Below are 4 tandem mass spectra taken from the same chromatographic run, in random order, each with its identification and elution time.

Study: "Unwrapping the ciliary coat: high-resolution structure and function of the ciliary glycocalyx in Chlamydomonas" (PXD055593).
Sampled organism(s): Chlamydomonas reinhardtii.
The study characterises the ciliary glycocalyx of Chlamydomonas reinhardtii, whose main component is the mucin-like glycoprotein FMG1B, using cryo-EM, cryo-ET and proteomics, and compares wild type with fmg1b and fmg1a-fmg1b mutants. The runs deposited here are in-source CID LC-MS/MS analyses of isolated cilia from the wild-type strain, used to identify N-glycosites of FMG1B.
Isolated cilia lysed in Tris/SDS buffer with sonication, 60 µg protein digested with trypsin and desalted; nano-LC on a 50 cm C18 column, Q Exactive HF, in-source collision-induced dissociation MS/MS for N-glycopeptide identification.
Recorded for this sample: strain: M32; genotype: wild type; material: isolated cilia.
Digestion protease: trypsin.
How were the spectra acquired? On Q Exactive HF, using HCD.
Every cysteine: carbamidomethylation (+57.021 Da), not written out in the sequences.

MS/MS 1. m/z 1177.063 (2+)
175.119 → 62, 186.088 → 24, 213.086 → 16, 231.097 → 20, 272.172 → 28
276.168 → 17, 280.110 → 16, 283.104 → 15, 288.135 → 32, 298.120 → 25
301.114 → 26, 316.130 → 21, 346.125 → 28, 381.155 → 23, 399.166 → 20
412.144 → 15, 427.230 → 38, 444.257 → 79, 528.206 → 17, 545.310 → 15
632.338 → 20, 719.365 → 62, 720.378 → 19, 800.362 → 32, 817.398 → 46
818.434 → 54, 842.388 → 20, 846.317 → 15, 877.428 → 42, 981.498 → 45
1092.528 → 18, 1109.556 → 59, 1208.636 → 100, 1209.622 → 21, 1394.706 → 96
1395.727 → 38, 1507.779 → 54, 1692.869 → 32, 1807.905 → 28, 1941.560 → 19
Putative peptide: EWTEDGQLWVQYVSSTPATR [99%]
Explained peaks:
175.119 → 62 (y1), 186.088 → 24 (internal GQ), 213.086 → 16 (internal TE-H2O), 231.097 → 20 (internal TE), 272.172 → 28 (none)
276.168 → 17 (y2), 280.110 → 16 (none), 283.104 → 15 (none), 288.135 → 32 (a2), 298.120 → 25 (b2-H2O)
301.114 → 26 (internal DGQ), 316.130 → 21 (b2), 346.125 → 28 (internal TED), 381.155 → 23 (none), 399.166 → 20 (b3-H2O)
412.144 → 15 (none), 427.230 → 38 (y4-NH3), 444.257 → 79 (y4), 528.206 → 17 (b4-H2O), 545.310 → 15 (y5)
632.338 → 20 (y6), 719.365 → 62 (y7), 720.378 → 19 (none), 800.362 → 32 (none), 817.398 → 46 (none)
818.434 → 54 (y8), 842.388 → 20 (none), 846.317 → 15 (b7), 877.428 → 42 (none), 981.498 → 45 (y9)
1092.528 → 18 (y10-NH3), 1109.556 → 59 (y10), 1208.636 → 100 (y11), 1209.622 → 21 (none), 1394.706 → 96 (y12)
1395.727 → 38 (none), 1507.779 → 54 (y13), 1692.869 → 32 (y15), 1807.905 → 28 (y16), 1941.560 → 19 (none)
RT: 151.9 min

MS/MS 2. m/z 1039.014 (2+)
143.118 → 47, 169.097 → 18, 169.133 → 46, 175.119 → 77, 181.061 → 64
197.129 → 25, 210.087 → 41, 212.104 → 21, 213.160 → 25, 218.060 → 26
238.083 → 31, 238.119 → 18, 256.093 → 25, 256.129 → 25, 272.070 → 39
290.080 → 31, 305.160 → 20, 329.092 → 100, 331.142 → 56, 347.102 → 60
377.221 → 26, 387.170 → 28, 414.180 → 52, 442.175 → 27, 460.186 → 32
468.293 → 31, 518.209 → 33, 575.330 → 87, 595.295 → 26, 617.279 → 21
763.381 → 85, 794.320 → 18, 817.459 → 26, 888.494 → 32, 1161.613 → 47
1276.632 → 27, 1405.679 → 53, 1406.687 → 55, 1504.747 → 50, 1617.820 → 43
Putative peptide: ECGILVEDCIALEGPVFR [99%]
Explained peaks:
143.118 → 47 (none), 169.097 → 18 (none), 169.133 → 46 (internal PV-CO), 175.119 → 77 (y1), 181.061 → 64 (none)
197.129 → 25 (internal PV), 210.087 → 41 (none), 212.104 → 21 (none), 213.160 → 25 (internal LV), 218.060 → 26 (internal CG)
238.083 → 31 (none), 238.119 → 18 (none), 256.093 → 25 (none), 256.129 → 25 (none), 272.070 → 39 (b2-H2O)
290.080 → 31 (b2), 305.160 → 20 (y2-NH3), 329.092 → 100 (b3-H2O), 331.142 → 56 (internal CGI), 347.102 → 60 (b3)
377.221 → 26 (none), 387.170 → 28 (none), 414.180 → 52 (none), 442.175 → 27 (b4-H2O), 460.186 → 32 (b4)
468.293 → 31 (none), 518.209 → 33 (none), 575.330 → 87 (y5), 595.295 → 26 (none), 617.279 → 21 (none)
763.381 → 85 (none), 794.320 → 18 (none), 817.459 → 26 (y7), 888.494 → 32 (y8), 1161.613 → 47 (y10)
1276.632 → 27 (y11), 1405.679 → 53 (y12), 1406.687 → 55 (y12 M+1), 1504.747 → 50 (y13), 1617.820 → 43 (y14)
RT: 159.8 min

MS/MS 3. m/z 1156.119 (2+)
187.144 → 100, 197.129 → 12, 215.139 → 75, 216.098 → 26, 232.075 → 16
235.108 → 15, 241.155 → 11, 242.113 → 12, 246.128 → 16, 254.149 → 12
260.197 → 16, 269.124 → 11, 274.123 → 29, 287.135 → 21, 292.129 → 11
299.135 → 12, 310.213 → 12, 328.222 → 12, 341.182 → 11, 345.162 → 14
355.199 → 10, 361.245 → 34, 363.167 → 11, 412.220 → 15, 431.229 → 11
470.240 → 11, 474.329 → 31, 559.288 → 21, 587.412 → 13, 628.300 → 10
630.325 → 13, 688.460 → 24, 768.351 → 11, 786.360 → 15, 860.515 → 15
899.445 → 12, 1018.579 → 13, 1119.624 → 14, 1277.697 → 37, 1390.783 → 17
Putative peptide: TLFSGAACLLGTTSAGDTLLTIK [99%]
Explained peaks:
187.144 → 100 (a2), 197.129 → 12 (b2-H2O), 215.139 → 75 (b2), 216.098 → 26 (internal SGA), 232.075 → 16 (internal AC)
235.108 → 15 (internal FS), 241.155 → 11 (none), 242.113 → 12 (none), 246.128 → 16 (internal CL-CO), 254.149 → 12 (none)
260.197 → 16 (y2), 269.124 → 11 (none), 274.123 → 29 (internal CL), 287.135 → 21 (internal SGAA), 292.129 → 11 (internal FSG)
299.135 → 12 (none), 310.213 → 12 (internal TLL-H2O), 328.222 → 12 (internal TLL), 341.182 → 11 (none), 345.162 → 14 (internal ACL)
355.199 → 10 (none), 361.245 → 34 (y3), 363.167 → 11 (internal FSGA), 412.220 → 15 (none), 431.229 → 11 (b4-H2O)
470.240 → 11 (none), 474.329 → 31 (y4), 559.288 → 21 (b6-H2O), 587.412 → 13 (y5), 628.300 → 10 (none)
630.325 → 13 (b7-H2O), 688.460 → 24 (y6), 768.351 → 11 (none), 786.360 → 15 (none), 860.515 → 15 (y8)
899.445 → 12 (none), 1018.579 → 13 (y10), 1119.624 → 14 (y11), 1277.697 → 37 (y13), 1390.783 → 17 (y14)
RT: 171.7 min

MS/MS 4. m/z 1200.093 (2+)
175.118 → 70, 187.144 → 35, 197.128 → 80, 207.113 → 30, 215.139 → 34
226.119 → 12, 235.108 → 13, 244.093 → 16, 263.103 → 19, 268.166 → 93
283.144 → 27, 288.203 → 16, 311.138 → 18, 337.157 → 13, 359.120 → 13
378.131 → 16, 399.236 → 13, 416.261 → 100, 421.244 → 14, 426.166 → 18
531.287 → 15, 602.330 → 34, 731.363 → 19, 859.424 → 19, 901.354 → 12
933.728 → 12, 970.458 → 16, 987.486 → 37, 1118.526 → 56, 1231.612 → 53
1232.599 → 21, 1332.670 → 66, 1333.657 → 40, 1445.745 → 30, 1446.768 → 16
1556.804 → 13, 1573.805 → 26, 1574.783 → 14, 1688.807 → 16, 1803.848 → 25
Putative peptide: LTAYFDDQLTLMQQEADQIR [99%]
Explained peaks:
175.118 → 70 (y1), 187.144 → 35 (a2), 197.128 → 80 (b2-H2O), 207.113 → 30 (internal AY-CO), 215.139 → 34 (b2)
226.119 → 12 (none), 235.108 → 13 (internal AY), 244.093 → 16 (internal DQ), 263.103 → 19 (internal FD), 268.166 → 93 (b3-H2O)
283.144 → 27 (internal YF-CO), 288.203 → 16 (y2), 311.138 → 18 (internal YF), 337.157 → 13 (none), 359.120 → 13 (internal DDQ)
378.131 → 16 (internal FDD), 399.236 → 13 (y3-NH3), 416.261 → 100 (y3), 421.244 → 14 (none), 426.166 → 18 (internal YFD)
531.287 → 15 (y4), 602.330 → 34 (y5), 731.363 → 19 (y6), 859.424 → 19 (y7), 901.354 → 12 (none)
933.728 → 12 (none), 970.458 → 16 (y8-NH3), 987.486 → 37 (y8), 1118.526 → 56 (y9), 1231.612 → 53 (y10)
1232.599 → 21 (none), 1332.670 → 66 (y11), 1333.657 → 40 (none), 1445.745 → 30 (y12), 1446.768 → 16 (none)
1556.804 → 13 (none), 1573.805 → 26 (y13), 1574.783 → 14 (none), 1688.807 → 16 (y14), 1803.848 → 25 (y15)
RT: 159.6 min